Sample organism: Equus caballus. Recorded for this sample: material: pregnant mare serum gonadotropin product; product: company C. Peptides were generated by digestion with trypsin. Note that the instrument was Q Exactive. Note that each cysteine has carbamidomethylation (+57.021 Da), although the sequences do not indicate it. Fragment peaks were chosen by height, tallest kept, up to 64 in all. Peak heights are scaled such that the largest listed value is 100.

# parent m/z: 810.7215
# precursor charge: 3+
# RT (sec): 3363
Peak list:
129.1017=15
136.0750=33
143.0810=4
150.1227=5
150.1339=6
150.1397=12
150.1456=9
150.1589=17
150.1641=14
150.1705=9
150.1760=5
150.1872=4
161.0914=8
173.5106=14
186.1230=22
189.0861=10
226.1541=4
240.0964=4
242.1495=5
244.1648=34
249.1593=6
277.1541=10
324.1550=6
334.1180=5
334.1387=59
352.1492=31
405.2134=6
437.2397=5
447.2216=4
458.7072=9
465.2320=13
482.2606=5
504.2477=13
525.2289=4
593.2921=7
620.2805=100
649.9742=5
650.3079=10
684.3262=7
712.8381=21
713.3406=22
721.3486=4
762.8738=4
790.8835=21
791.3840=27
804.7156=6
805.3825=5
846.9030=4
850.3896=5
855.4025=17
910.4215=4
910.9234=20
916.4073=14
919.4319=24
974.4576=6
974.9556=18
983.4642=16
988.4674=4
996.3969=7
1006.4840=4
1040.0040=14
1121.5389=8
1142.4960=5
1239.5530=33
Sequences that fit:
  STYLQQEGVGKPPEPAEDMEPK - near certain
Modified residues: none
Molecular formula: C105H164N26O38S
Mass error: +0.3 ppm
Intensity explained: 82%
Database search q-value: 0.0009
Protein match: Trans-golgi network protein 2 (TGOLN2, A0A3Q2KP35)
Location: 274-295
Residues whose order the peaks leave open: S1-T2, G8-V9, P13-E14, P15-D18, M19-E20, P21-K22
Identified fragments: 129.10 -> y1-H2O | 136.08 -> Y immonium | 161.09 -> a2 | 186.12 -> int(GK) | 189.09 -> b2 | 226.15 -> y2-H2O | 242.15 -> int(LQ) | 244.16 -> y2 | 249.16 -> int(YL-CO) | 277.15 -> int(YL) | 324.16 -> a3 | 334.14 -> b3-H2O | 352.15 -> b3 | 405.21 -> int(YLQ) | 437.24 -> a4 | 447.22 -> b4-H2O | 458.71 -> y8 2+ | 465.23 -> b4 | 504.25 -> y4 | 593.29 -> b5 | 620.28 -> y11 2+ | 684.33 -> y12 2+ | 712.84 -> y13 2+ | 713.34 -> y13 2+ iso1 | 721.35 -> b6 | 790.88 -> y15 2+ | 791.38 -> y15 2+ iso1 | 804.72 -> p-H2O 3+ | 850.39 -> b7 | 855.40 -> y16 2+ | 910.42 -> y17-H2O 2+ | 910.92 -> y17-NH3 2+ | 916.41 -> y8 | 919.43 -> y17 2+ | 974.46 -> y18-H2O 2+ | 974.96 -> y18-NH3 2+ | 983.46 -> y18 2+ | 988.47 -> b9-H2O | 1006.48 -> b9 | 1040.00 -> y19 2+ | 1121.54 -> y20 2+ | 1142.50 -> y10 | 1239.55 -> y11